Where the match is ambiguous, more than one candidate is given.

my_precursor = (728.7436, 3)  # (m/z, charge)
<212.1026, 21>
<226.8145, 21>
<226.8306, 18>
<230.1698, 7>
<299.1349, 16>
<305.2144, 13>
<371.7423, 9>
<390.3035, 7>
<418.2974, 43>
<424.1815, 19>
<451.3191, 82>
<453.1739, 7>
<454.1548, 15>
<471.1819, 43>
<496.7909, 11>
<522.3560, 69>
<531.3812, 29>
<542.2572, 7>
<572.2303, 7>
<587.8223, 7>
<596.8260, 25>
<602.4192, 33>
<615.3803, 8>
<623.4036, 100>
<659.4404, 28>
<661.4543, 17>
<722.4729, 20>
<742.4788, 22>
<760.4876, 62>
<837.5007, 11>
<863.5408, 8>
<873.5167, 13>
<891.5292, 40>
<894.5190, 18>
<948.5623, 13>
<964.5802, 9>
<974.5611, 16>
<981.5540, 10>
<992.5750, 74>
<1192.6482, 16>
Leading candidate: (tmtpro)-ILAGTMTPNSGDVTAK(tmtpro)
ID confidence: very high
Modifications: a TMTpro tag on the N-terminus and a TMTpro tag on K16; Precursor error: -1.2 ppm; Bonds covered: 14 of 15; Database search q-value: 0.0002; Taxon: Bdellovibrio bacteriovorus; Neutral mass: 2183.209 Da
Marked peaks: [(451.3191, "y1+"), (522.3560, "y2+"), (623.4036, "y3+"), (722.4729, "y4+"), (837.5007, "y5+"), (894.5190, "y6+"), (981.5540, "y7+"), (1192.6482, "y9+"), (596.8260, "y9++"), (418.2974, "b1+"), (531.3812, "b2+"), (602.4192, "b3+"), (659.4404, "b4+"), (760.4876, "b5+"), (891.5292, "b6+"), (992.5750, "b7+"), (587.8223, "y9-H2O++"), (742.4788, "b5-H2O+"), (873.5167, "b6-H2O+"), (974.5611, "b7-H2O+"), (390.3035, "a1+"), (964.5802, "a7+"), (212.1026, "int(PN)"), (299.1349, "int(PNS)"), (471.1819, "int(PNSGD)"), (305.2144, "cleaved tag")]

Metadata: The sample was sourced from Bdellovibrio bacteriovorus HD100. Digest: trypsin. Instrument used: Orbitrap Fusion Lumos.